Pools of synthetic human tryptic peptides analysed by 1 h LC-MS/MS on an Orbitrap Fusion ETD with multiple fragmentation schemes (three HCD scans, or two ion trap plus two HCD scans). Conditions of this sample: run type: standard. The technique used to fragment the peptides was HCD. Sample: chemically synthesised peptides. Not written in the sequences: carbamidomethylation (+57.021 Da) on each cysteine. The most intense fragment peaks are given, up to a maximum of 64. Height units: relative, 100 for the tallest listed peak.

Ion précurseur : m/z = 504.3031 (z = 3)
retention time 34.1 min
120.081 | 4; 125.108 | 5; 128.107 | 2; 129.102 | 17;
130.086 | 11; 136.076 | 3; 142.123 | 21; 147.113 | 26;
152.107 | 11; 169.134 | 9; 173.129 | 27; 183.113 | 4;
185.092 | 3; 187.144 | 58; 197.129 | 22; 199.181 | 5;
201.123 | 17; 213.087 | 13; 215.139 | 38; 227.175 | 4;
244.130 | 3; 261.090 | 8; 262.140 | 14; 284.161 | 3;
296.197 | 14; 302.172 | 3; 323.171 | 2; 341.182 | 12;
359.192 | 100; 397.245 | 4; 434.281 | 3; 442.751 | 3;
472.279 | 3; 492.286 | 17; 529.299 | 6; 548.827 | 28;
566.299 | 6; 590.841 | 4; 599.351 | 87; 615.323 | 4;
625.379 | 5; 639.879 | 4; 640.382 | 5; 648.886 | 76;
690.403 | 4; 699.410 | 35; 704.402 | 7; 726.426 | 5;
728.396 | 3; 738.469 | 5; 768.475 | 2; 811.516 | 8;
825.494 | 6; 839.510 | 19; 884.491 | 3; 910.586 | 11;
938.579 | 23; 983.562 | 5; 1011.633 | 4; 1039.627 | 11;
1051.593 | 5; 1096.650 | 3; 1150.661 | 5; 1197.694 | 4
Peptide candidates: {"LTVTIVRAQGLPDK": "secure, 99%"}
Molecular formula: C67H119N19O20; Calculated monoisotopic mass: 1509.8879 Da; Precursor mass error: -0.3 ppm; Explained intensity: 79%; Neutral mass: 1509.887 Da; Residues the ladder does not order: A8-Q9
Interpreted peaks: 129.102 -> y1-H2O, 130.086 -> y1-NH3, 147.113 -> y1, 173.129 -> internal-TV-CO, 183.113 -> internal-TV-H2O, 185.092 -> internal-PD-CO, 187.144 -> a2, 197.129 -> b2-H2O, 201.123 -> internal-TV, 213.087 -> internal-PD, 215.139 -> b2, 244.130 -> y2-H2O, 262.140 -> y2, 284.161 -> internal-TVT-H2O, 296.197 -> b3-H2O, 302.172 -> internal-TVT, 341.182 -> y3-H2O, 359.192 -> y3, 397.245 -> b4-H2O, 442.751 -> y8(2+), 472.279 -> y4, 492.286 -> y9(2+), 529.299 -> y5, 548.827 -> y10(2+), 590.841 -> y11-NH3(2+), 599.351 -> y11(2+), 625.379 -> b12(2+), 639.879 -> y12-H2O(2+), 640.382 -> y12-H2O(2+) M+1, 648.886 -> y12(2+), 690.403 -> y13-H2O(2+), 699.410 -> y13(2+), 728.396 -> y7, 884.491 -> y8, 983.562 -> y9, 1011.633 -> a10, 1039.627 -> b10, 1096.650 -> y10, 1197.694 -> y11